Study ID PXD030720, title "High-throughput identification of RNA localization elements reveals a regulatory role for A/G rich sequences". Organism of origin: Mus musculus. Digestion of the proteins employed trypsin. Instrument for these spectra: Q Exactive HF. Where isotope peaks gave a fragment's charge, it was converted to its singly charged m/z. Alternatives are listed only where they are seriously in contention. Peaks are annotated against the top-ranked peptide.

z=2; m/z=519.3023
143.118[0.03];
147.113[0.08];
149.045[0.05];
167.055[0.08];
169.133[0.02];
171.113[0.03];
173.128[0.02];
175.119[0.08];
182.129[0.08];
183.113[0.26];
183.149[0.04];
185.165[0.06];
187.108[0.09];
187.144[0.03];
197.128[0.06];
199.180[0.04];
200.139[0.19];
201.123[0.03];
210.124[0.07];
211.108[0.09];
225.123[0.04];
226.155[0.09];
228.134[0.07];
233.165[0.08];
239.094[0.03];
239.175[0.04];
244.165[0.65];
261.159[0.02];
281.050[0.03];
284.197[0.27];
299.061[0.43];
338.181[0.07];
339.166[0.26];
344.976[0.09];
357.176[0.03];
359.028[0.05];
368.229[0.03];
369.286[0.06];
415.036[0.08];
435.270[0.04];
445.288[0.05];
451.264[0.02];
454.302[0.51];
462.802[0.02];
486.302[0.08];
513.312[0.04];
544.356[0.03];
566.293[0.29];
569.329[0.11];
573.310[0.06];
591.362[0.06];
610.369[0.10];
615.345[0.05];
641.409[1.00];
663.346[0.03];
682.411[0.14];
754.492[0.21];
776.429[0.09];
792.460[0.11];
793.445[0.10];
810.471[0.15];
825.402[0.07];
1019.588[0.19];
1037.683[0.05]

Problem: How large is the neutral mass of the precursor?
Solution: The neutral mass is 1036.590 Da, from (m/z − 1.00728) × 2.

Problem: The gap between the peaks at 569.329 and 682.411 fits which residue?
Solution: Spacing 113.082 -> leucine or isoleucine (L/I), residue mass 113.084.

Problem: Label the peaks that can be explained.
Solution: 147.113 [y1 +K], 244.165 [y2 +P], 454.302 [y4 +PL], 569.329 [y5 +D], 682.411 [y6 +L], 810.471 [y7 +Q], 228.134 [b2 +QV], 226.155 [y2-H2O], 792.460 [y7-H2O], 793.445 [y7-NH3], 210.124 [b2-H2O], 211.108 [b2-NH3], 338.181 [b3-H2O], 339.166 [b3-NH3], 451.264 [b4-H2O], 566.293 [b5-H2O], 663.346 [b6-H2O], 776.429 [b7-H2O], 200.139 [a2], 357.176 [int QLD]

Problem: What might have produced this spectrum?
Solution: QVQLDPLPK
Chance of being right: 99%

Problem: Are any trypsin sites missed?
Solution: None were missed.

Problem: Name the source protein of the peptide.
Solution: SWI/SNF-related matrix-associated actin-dependent regulator of chromatin subfamily A-like protein 1 (Smarcal1, Q8BJL0), residues 350 to 358.

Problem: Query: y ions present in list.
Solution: y1, y2, y4, y5, y6 and y7.